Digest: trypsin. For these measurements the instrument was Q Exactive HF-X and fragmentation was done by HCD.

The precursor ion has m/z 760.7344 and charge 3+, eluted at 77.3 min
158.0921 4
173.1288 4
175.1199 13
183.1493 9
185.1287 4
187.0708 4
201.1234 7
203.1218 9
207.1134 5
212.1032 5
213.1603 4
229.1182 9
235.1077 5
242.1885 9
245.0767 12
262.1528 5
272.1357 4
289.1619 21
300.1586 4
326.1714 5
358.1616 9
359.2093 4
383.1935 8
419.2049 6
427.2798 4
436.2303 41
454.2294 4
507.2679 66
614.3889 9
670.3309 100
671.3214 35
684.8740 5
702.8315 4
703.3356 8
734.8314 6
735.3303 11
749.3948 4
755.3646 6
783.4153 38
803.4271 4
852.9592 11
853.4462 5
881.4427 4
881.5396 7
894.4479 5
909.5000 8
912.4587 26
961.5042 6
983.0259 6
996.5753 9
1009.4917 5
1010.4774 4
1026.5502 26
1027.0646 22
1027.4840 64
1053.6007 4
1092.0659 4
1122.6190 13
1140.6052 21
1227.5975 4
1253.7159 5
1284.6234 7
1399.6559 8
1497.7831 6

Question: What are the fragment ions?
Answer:
| m/z | ion |
|---|---|
| 158.09 | y1-NH3+ |
| 173.13 | internal-VT-CO |
| 175.12 | y1+ |
| 201.12 | internal-VT |
| 207.11 | internal-YA-CO |
| 229.12 | internal-ID |
| 235.11 | internal-YA |
| 242.19 | b2+ |
| 245.08 | internal-DE |
| 272.14 | y3-NH3+ |
| 289.16 | y3+ |
| 326.17 | internal-PID |
| 358.16 | internal-IDE |
| 383.19 | internal-GPID |
| 419.20 | y4-NH3+ |
| 436.23 | y4+ |
| 507.27 | y5+ |
| 614.39 | b6+ |
| 670.33 | y6+ |
| 684.87 | b14++ |
| 749.39 | b15++ |
| 783.42 | y7+ |
| 881.54 | b9+ |
| 894.45 | y8-H2O+ |
| 912.46 | y8+ |
| 996.58 | b10+ |
| 1027.48 | y9+ |
| 1053.60 | b11+ |
| 1122.62 | b12-H2O+ |
| 1140.61 | precursor++ |
| 1227.60 | y11+ |
| 1253.72 | b13+ |
| 1284.62 | y12+ |
| 1399.66 | y13+ |
| 1497.78 | b15+ |

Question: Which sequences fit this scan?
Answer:
1. LKVTTAGPIDGSIDELYAFGGR (confident, 99%)

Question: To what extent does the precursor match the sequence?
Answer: The calculated value is m/z 760.7339, and the resulting error is +0.7 ppm.

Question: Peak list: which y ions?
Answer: y1, y3, y4, y5, y6, y7, y8, y9, y11, y12 and y13.